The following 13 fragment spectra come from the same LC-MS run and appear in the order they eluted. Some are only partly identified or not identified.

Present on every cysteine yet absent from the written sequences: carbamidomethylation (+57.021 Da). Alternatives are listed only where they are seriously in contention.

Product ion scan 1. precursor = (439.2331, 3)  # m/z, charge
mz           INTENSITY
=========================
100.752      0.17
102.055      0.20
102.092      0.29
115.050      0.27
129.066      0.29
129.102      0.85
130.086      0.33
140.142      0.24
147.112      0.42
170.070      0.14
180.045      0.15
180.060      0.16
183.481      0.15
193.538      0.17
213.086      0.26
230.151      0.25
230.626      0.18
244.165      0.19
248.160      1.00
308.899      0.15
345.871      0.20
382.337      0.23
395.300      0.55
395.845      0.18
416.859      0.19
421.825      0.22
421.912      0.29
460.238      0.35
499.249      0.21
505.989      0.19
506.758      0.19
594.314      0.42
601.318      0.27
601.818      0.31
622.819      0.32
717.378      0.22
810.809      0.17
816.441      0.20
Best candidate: AGEK[GG]VEKPDTK
Probability: 98%
Assigned peaks:
immonium E	102.055
b_2	129.066
y_1-H2O	129.102
y_1-NH3	130.086
y_1	147.112
y_2-H2O	230.151
y_4^2	230.626
y_2	248.160
y_4	460.238
y_9^2	594.314
y_10^2	622.819
y_6	717.378
y_7	816.441

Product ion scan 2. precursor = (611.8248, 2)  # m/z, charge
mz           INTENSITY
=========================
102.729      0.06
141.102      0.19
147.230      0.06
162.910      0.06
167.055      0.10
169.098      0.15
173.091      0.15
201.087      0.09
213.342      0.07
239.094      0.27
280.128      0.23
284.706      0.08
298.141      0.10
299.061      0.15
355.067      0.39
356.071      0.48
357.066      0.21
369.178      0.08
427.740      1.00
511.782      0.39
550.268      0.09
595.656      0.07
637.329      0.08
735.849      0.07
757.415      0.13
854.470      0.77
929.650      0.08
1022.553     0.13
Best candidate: EAPAPPK[GG]AEAK
Probability: 75%
Other possibilities: EAPAPPKAEAK[GG] (confidence 15%)
Assigned peaks, taking the likeliest candidate:
int. AP-CO	141.102
int. AP	169.098
a_2	173.091
b_2	201.087
b_3-H2O	280.128
b_3	298.141
b_4	369.178
y_7^2	427.740
y_9^2	511.782
int. PPK[GG]AE	637.329
y_6	757.415
y_7	854.470
y_9	1022.553

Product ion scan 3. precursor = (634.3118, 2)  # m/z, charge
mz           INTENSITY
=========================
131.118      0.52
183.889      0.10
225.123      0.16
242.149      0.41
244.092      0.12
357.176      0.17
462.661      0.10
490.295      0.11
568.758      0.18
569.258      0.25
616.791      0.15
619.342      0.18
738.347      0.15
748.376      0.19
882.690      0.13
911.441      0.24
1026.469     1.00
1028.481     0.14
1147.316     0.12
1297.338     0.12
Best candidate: LQDYEEK[GG]TK
Probability: 80%
Other possibilities: LQDYEEKTK[GG] (confidence 15%)
Assigned peaks, taking the likeliest candidate:
b_2-NH3	225.123
b_2	242.149
int. QD	244.092
b_3	357.176
y_3	490.295
y_8-H2O^2	568.758
y_8-NH3^2	569.258
y_4	619.342
y_5	748.376
y_6	911.441
y_7	1026.469

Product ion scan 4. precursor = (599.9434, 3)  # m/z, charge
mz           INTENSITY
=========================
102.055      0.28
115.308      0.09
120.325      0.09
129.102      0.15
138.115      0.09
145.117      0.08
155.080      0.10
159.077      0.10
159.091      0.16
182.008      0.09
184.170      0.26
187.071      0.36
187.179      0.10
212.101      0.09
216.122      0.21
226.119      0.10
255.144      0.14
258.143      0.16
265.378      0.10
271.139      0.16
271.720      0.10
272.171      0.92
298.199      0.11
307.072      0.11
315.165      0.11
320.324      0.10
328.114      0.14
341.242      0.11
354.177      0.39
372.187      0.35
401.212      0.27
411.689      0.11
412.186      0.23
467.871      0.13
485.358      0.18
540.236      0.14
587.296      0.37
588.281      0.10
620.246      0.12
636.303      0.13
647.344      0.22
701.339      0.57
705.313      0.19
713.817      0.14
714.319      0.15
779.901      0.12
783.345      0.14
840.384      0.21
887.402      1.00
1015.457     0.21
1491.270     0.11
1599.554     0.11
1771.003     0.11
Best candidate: EK[GG]PGAGEGAGENWEPR
Probability: 99%
Assigned peaks:
a_1	102.055
int. PG	155.080
int. GE-CO	159.077
immonium W	159.091
int. GE	187.071
b_3-H2O^2	226.119
y_2-NH3	255.144
y_2	272.171
b_2-H2O	354.177
b_2	372.187
y_3	401.212
b_8-H2O^2	411.689
b_8-NH3^2	412.186
b_11-H2O^2	540.236
y_4	587.296
b_6-H2O	636.303
y_5	701.339
y_14-NH3^2	705.313
y_14^2	713.817
y_14^2 iso1	714.319
b_8	840.384
y_7	887.402
y_9	1015.457

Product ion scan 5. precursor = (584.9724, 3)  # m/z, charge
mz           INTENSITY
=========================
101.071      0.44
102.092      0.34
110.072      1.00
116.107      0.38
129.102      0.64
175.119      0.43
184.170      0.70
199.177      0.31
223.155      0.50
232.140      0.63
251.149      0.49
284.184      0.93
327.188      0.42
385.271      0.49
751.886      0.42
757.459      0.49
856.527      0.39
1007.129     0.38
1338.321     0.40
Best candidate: unassigned

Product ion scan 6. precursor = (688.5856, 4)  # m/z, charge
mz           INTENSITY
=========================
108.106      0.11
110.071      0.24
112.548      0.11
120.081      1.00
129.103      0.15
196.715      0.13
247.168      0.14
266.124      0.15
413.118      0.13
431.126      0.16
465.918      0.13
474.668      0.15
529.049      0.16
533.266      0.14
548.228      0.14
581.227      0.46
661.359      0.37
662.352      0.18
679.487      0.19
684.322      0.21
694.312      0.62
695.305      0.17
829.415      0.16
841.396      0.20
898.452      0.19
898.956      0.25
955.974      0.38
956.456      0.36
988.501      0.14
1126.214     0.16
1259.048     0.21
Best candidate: HQEGEIFDTEK[GG]EKYEITEQRK
Probability: 65%
Other possibilities: HQEGEIFDTEKEK[GG]YEITEQRK (confidence 20%)
Assigned peaks, taking the likeliest candidate:
immonium H	110.071
immonium F	120.081
y_1-H2O	129.103
b_2	266.124
b_5	581.227
y_5	661.359
y_10^2	662.352
precursor-NH3^4	684.322
b_6	694.312
y_19^3	829.415
b_7	841.396
y_13^2	898.452
y_13^2 iso1	898.956
y_14^2	955.974

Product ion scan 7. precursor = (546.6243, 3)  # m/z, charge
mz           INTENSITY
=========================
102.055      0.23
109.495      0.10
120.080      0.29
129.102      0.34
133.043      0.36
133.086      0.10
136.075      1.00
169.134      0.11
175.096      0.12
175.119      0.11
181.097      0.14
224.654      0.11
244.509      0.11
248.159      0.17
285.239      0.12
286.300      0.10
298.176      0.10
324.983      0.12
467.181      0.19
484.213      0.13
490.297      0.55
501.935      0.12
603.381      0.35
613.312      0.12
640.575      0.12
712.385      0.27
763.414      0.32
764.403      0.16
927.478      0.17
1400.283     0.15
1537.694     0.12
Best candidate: VPTTLAEYCIK[GG]TK
Probability: 95%
Assigned peaks:
immonium E	102.055
y_1-H2O	129.102
immonium C(cam)	133.043
immonium Y	136.075
a_2	169.134
y_2	248.159
b_3	298.176
y_3	490.297
y_4	603.381
b_7	712.385
y_5	763.414

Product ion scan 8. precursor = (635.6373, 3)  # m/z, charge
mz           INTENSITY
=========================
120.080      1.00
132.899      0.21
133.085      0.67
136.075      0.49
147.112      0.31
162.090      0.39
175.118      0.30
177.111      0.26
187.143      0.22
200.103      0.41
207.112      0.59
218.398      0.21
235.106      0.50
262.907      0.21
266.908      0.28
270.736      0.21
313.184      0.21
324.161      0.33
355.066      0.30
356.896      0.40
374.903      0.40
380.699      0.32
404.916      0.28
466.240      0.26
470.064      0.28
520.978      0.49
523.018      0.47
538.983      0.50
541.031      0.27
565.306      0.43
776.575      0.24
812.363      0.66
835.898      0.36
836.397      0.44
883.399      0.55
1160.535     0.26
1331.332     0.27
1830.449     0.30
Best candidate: FSPDGK[GG]YLASCVQYR
Probability: 90%
Assigned peaks:
immonium F	120.080
immonium Y	136.075
y_1	175.118
a_2	207.112
b_2	235.106
y_3	466.240
y_4	565.306
y_6	812.363
y_13^2	835.898
y_13^2 iso1	836.397
y_7	883.399

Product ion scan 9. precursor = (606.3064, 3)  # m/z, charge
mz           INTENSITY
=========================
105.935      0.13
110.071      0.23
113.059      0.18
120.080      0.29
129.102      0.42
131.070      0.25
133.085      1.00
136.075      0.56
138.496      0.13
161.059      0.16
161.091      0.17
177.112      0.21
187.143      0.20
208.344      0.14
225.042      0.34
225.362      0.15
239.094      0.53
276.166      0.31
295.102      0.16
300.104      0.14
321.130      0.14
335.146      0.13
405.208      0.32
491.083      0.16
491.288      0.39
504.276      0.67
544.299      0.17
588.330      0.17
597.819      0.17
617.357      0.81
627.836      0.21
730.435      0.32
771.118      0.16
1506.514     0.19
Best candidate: STYSK[GG]MSSTLLVETR
Probability: 90%
Assigned peaks:
immonium Y	136.075
a_2	161.091
y_2	276.166
y_3	405.208
y_4	504.276
y_5	617.357

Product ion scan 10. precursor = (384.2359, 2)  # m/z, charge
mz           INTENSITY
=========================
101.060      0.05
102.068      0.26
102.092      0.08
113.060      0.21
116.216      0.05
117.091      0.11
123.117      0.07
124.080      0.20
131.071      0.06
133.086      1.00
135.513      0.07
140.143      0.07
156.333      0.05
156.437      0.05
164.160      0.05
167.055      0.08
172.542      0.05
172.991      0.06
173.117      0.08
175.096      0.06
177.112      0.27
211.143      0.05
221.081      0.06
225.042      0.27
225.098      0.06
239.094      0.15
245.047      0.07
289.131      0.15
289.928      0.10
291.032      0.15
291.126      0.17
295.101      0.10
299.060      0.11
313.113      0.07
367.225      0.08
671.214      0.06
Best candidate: unassigned

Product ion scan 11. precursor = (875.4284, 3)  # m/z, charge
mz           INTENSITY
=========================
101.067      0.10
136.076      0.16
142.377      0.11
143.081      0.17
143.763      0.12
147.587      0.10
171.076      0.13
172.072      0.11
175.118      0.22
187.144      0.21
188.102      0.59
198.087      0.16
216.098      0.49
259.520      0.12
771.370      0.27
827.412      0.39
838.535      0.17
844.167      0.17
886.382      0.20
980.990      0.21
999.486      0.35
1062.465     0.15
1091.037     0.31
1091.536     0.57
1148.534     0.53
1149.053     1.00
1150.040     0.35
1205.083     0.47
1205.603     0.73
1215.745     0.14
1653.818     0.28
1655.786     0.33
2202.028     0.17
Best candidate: NTLDGYGIHPK[GG]SIDLDNYFTAR
Probability: 90%
Assigned peaks:
immonium Y	136.076
y_1	175.118
a_2	188.102
b_2-H2O	198.087
b_2	216.098
y_6	771.370
y_13^2	827.412
y_16^2	980.990
y_8	999.486
y_18^2	1091.037
y_18^2 iso1	1091.536
y_20^2	1205.083
y_13	1653.818

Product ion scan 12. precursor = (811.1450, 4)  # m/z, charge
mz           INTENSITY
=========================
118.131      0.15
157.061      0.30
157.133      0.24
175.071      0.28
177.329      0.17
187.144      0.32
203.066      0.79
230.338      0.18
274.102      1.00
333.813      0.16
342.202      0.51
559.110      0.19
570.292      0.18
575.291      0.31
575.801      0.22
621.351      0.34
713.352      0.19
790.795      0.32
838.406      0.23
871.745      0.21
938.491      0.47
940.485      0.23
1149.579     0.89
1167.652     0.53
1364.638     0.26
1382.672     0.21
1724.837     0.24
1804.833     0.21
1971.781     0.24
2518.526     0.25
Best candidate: SDALETLGFLNHYQM[Oxidation]K[GG]NPNGPYPYTLK
Probability: 60%
Assigned peaks:
a_2	175.071
b_2	203.066
b_3	274.102
y_10^2	575.291
y_5	621.351
y_8	938.491
y_10	1149.579

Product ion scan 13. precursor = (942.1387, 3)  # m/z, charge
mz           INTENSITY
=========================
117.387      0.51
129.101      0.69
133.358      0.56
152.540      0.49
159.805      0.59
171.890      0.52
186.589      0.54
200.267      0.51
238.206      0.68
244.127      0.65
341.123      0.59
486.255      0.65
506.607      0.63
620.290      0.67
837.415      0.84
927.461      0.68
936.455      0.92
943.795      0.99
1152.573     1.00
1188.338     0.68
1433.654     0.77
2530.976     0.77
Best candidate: no reliable match

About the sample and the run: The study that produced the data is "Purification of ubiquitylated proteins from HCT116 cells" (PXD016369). Origin (species): Homo sapiens. The study asks which proteins become ubiquitylated when human colon carcinoma cells are exposed to hyperosmotic stress. HCT116 cells were treated with 0.2 M sucrose for 0, 15 or 30 min in two biological replicate experiments, and di-Gly (ubiquitin remnant) peptides were profiled label-free. Urea lysis with bortezomib; ubiquitylated proteins captured with biotinylated TR-TUBE and streptavidin beads, trypsin digestion, K-ε-GG antibody enrichment of di-Gly peptides, SDB/GC desalting; label-free LC-MS/MS on Q Exactive. Sample conditions: strain: HCT116; material: cells; health: colon carcinoma; treatment: untreated; dose: 0 M; time: 0 min; extract: di-Gly peptide enrichment of TUBE-captured ubiquitylated proteins. Protein cleavage by trypsin. MS/MS acquired on Q Exactive.